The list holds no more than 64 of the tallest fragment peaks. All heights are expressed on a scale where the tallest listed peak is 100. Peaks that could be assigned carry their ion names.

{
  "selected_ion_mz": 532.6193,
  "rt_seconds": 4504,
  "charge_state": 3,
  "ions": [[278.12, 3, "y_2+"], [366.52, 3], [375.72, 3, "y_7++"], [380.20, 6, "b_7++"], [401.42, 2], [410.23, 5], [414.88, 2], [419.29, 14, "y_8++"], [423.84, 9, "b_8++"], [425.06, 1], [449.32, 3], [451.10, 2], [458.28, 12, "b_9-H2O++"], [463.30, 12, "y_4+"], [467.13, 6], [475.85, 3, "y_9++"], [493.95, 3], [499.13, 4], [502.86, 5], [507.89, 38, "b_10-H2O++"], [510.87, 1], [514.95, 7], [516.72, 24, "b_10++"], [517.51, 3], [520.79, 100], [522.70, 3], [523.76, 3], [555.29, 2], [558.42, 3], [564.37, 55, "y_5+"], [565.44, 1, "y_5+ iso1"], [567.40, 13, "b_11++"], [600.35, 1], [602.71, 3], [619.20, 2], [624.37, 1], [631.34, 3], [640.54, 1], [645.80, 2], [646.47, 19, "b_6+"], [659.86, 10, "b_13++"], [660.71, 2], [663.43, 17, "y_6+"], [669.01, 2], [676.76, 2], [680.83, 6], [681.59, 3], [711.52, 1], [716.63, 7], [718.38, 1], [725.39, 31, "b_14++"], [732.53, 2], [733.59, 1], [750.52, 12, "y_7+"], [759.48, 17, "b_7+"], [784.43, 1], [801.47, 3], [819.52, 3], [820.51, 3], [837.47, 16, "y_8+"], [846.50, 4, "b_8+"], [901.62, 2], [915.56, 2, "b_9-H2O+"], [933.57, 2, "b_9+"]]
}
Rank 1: KALDAFISSVTNAMK
Conf.: 0.99
Calculated monoisotopic mass: 1594.8389 Da | Precursor error: -1.8 ppm | Source protein: DNA-binding protein HU-beta (hupB, A0A0P0EZV0) | Protein positions: 23-37 | Protein's organism: Bacteroides thetaiotaomicron | Observed mass: 1594.836 Da | Stretches of unproven order: K1-F6, N12-A13

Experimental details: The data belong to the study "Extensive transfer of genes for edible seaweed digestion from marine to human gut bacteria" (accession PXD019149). Taxon: Bacteroides thetaiotaomicron. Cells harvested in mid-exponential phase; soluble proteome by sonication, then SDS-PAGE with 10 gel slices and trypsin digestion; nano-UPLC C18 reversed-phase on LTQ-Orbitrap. Experimental condition: strain: 3731. Proteolytic enzyme: trypsin. Peptides were fragmented with CID and the spectra were recorded on LTQ Orbitrap Classic. MS2 resolution: low (0.5 m/z tolerance).